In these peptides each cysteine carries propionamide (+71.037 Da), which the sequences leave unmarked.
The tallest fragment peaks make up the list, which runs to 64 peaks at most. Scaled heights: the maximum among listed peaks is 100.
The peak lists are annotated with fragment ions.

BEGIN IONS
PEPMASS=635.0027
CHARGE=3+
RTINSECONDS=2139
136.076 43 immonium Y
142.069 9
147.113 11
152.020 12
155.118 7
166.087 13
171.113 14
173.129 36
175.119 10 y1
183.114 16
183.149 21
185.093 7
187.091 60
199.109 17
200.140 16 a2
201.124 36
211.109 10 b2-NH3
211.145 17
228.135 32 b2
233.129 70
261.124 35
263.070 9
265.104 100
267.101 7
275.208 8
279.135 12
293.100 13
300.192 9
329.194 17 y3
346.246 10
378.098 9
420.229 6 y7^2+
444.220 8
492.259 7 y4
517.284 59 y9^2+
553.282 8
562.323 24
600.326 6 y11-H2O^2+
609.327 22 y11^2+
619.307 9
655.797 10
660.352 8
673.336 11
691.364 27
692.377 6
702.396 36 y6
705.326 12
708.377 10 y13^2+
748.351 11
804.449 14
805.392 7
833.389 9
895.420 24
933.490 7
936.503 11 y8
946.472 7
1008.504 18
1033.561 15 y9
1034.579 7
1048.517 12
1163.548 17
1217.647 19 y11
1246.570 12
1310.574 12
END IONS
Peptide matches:
#1 LNPYPTPSPPHPLYPGR [0.99]
Modifications: none; Monoisotopic mass: 1901.9788 Da; Mass error: +3.9 ppm; Intensity explained: 28%; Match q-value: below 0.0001; Protein's organism: Homo sapiens; Order not shown by the fragments: L1-N2, P3-Y4, P5-T6, P7-S8, P12-L13, P15-G16

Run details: Sample from Homo sapiens. Sample details: material: primary hepatic stellate cells; treatment: vehicle (PBS); time: 1 h; extract: anti-His tag co-immunoprecipitation. Proteins were digested with trypsin. The peptide ions were fragmented by HCD; the mass spectrometer was Orbitrap Fusion.